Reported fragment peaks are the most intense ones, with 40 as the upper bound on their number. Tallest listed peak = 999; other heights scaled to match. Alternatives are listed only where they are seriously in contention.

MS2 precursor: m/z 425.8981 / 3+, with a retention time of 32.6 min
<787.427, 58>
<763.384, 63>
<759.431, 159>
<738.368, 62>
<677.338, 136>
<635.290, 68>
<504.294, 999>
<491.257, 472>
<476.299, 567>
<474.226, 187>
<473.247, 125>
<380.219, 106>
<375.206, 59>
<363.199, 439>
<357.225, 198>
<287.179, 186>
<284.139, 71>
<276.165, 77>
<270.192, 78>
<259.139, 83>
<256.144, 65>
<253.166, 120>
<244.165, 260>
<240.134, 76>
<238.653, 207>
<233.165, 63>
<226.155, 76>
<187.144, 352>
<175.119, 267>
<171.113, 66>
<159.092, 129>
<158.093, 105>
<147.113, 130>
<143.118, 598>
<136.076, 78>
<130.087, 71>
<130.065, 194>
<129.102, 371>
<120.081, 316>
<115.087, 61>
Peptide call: GITLQKMEMPK, 99%
PTMs: none
Theoretical neutral mass: 1274.6727 Da
Intensity explained: 23%
Backbone bonds with an ion: 6 of 10
Precursor neutral mass: 1274.672 Da
Assignments:
<787.427, 58> <none>
<763.384, 63> <y6>
<759.431, 159> <none>
<738.368, 62> <none>
<677.338, 136> <none>
<635.290, 68> <y5>
<504.294, 999> <none>
<491.257, 472> <none>
<476.299, 567> <none>
<474.226, 187> <none>
<473.247, 125> <none>
<380.219, 106> <none>
<375.206, 59> <y3>
<363.199, 439> <none>
<357.225, 198> <none>
<287.179, 186> <none>
<284.139, 71> <none>
<276.165, 77> <none>
<270.192, 78> <none>
<259.139, 83> <none>
<256.144, 65> <none>
<253.166, 120> <none>
<244.165, 260> <y2>
<240.134, 76> <none>
<238.653, 207> <none>
<233.165, 63> <none>
<226.155, 76> <y2-H2O>
<187.144, 352> <none>
<175.119, 267> <none>
<171.113, 66> <b2>
<159.092, 129> <none>
<158.093, 105> <none>
<147.113, 130> <y1>
<143.118, 598> <a2>
<136.076, 78> <none>
<130.087, 71> <y1-NH3>
<130.065, 194> <none>
<129.102, 371> <y1-H2O>
<120.081, 316> <none>
<115.087, 61> <none>

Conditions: Recorded for this sample: run type: standard. Fragmentation technique: HCD. Source: synthetic peptides.